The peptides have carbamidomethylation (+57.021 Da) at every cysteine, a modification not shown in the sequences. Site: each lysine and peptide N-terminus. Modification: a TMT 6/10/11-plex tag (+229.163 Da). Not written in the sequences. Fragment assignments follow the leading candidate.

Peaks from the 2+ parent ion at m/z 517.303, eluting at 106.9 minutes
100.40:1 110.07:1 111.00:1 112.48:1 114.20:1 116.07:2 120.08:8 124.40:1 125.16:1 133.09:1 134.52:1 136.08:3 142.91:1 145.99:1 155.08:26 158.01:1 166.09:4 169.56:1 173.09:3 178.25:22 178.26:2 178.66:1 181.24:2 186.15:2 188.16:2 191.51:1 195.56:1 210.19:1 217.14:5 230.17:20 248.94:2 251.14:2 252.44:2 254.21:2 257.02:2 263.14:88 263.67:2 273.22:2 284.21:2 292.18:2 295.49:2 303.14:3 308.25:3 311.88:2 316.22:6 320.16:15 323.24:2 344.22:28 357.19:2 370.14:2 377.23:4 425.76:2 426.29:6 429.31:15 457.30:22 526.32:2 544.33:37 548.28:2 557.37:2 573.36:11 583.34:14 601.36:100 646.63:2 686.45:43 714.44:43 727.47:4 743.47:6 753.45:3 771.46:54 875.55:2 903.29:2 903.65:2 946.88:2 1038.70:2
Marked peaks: 166.09 (y1 +F); 263.14 (y2 +P); 320.16 (y3 +G); 344.22 (b1 +N); 457.30 (b2 +L); 544.33 (b3 +S); 601.36 (b4 +G); 714.44 (b5 +L); 771.46 (b6 +G); 526.32 (b3-H2O); 583.34 (b4-H2O); 753.45 (b6-H2O); 316.22 (a1); 429.31 (a2); 573.36 (a4); 686.45 (a5); 743.47 (a6); 155.08 (int GP); 120.08 (imm(F)); 230.17 (cleaved tag)
Putative peptide: NLSGLGPF [secure, 99%]
Theoretical neutral mass: 1032.5807 Da
Share of listed intensity explained: 81%
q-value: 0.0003
Taxon: Desulfitobacterium hafniense
Order taken from the database: none

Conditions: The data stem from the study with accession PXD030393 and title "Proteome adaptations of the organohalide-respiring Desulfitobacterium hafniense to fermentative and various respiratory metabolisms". The material is from Desulfitobacterium hafniense DCB-2. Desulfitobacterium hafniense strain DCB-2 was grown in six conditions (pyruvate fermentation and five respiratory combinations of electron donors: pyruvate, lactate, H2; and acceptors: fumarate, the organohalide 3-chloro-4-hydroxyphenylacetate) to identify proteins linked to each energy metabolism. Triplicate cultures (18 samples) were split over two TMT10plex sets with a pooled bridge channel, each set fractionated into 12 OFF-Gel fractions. Sample conditions: strain: DCB-2; material: cells; extract: OFF-Gel peptide fraction; fraction: 04. Protease: trypsin. Spectra were acquired by HCD fragmentation; the instrument was Orbitrap Fusion Lumos.